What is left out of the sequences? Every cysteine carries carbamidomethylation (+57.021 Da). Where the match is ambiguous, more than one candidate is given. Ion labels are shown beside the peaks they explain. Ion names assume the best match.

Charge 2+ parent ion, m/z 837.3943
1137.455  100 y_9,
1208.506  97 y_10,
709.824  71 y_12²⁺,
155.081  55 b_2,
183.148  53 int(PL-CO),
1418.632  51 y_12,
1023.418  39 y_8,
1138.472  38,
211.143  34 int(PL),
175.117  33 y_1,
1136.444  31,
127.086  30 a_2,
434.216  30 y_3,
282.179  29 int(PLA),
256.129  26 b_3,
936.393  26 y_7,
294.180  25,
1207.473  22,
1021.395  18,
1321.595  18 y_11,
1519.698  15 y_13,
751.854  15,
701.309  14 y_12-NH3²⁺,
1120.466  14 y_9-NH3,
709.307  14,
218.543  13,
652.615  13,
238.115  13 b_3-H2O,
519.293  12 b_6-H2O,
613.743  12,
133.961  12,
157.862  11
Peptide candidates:
1. GPTPLANSCNEVCVR, probability 99%
Modifications: only the fixed ones | Theoretical neutral mass: 1672.7661 Da | Share of listed intensity explained: 77% | Bonds covered: 9 of 14 | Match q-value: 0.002 | Observed mass: 1672.774 Da | Peptide ends: one end was not made by the enzyme | Residues whose order the peaks leave open: G1-P2, C9-V12, C13-V14

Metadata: Enzyme: trypsin. The data come from Orbitrap Exploris 480.